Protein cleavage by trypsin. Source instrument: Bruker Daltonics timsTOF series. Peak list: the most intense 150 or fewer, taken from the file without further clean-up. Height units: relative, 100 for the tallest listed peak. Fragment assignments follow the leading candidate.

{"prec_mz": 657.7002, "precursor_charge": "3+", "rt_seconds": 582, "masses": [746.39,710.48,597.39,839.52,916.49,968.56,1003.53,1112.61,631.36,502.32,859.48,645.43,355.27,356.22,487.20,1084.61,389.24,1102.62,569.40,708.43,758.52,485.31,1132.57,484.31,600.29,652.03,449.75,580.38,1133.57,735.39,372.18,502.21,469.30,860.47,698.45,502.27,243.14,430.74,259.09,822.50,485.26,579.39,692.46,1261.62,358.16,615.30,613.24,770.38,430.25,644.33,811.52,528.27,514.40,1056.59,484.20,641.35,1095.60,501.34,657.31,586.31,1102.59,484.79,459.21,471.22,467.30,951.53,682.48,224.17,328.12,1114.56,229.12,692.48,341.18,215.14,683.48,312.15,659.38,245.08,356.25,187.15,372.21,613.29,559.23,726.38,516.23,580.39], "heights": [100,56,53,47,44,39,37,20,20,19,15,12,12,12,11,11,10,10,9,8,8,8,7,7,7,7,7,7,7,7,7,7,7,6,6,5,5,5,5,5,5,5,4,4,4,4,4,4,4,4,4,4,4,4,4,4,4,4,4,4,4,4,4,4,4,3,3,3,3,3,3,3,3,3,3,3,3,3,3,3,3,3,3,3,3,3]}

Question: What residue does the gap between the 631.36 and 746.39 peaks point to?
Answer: Measured gap 115.03 versus residue mass 115.03: a match to aspartate (D).

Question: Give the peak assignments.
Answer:
| m/z | ion |
|---|---|
| 389.24 | y3 +EIK |
| 502.32 | y4 +L |
| 631.36 | y5 +E |
| 746.39 | y6 +D |
| 859.48 | y7 +I |
| 430.25 | y7++ |
| 916.49 | y8 +G |
| 1003.53 | y9 +S |
| 502.27 | y9++ |
| 1132.57 | y10 +E |
| 1261.62 | y11 +E |
| 355.27 | b3 +KLI |
| 484.31 | b4 +E |
| 597.39 | b5 +L |
| 710.48 | b6 +L |
| 839.52 | b7 +E |
| 968.56 | b8 +E |
| 484.79 | b8++ |
| 1112.61 | b10 +SG |
| 735.39 | b13++ +IDE |
| 372.21 | y3-NH3 |
| 449.75 | y8-H2O++ |
| 1114.56 | y10-H2O |
| 224.17 | b2-H2O |
| 579.39 | b5-H2O |
| 580.38 | b5-NH3 |
| 692.48 | b6-H2O |
| 822.50 | b7-NH3 |
| 951.53 | b8-NH3 |
| 1095.60 | b10-NH3 |
| 726.38 | b13-H2O++ |
| 569.40 | a5 |
| 682.48 | a6 |
| 811.52 | a7 |
| 652.03 | parent-NH3+++ |
| 229.12 | int ID |
| 245.08 | int DE |
| 259.09 | int EE |
| 356.22 | int LIE |
| 372.18 | int LEE |
| 469.30 | int LIEL |
| 485.26 | int ELLE |
| 487.20 | int DELE |
| 580.39 | b5-H2O isotope |
| 1133.57 | y10 isotope |

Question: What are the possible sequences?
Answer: KLIELLEESGIDELEIK
Reliability: 99%

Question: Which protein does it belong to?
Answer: Biotin carboxyl carrier protein of acetyl-CoA carboxylase (accB, A0A6S5E1E6), residues 8 to 24 (other genes whose proteins hold it: 20).

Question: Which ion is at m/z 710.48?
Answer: m/z 710.48 is due to b6, that is, the first 6 residues (KLIELL), charge 1+.